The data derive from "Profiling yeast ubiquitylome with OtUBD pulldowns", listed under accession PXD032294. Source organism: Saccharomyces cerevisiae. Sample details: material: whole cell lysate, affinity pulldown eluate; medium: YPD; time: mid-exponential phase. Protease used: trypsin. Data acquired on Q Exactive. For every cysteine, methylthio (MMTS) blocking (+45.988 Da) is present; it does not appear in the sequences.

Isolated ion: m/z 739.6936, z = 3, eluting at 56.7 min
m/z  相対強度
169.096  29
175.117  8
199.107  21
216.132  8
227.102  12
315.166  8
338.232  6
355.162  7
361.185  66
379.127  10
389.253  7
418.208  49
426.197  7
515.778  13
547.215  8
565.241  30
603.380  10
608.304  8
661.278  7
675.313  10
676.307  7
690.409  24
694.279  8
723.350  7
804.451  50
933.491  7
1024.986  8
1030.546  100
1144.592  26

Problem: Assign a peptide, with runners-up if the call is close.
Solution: APEQTSDESKNPENSTLLTR
ID confidence: 99%

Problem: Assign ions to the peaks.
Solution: 169.096 [b2] | 175.117 [y1] | 199.107 [internal-PE-28] | 216.132 [internal-SK] | 227.102 [internal-PE] | 355.162 [internal-PEQ] | 389.253 [y3] | 426.197 [b4] | 515.778 [y9^2] | 603.380 [y5] | 690.409 [y6] | 804.451 [y7] | 933.491 [y8] | 1024.986 [y18^2] | 1030.546 [y9] | 1144.592 [y10]

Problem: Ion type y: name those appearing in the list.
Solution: y1, y3, y5, y6, y7, y8, y9, y10 and y18.

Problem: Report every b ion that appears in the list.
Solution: b2 and b4.

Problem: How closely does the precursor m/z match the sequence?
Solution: The m/z calculates to 739.6925, so the error is +1.5 ppm.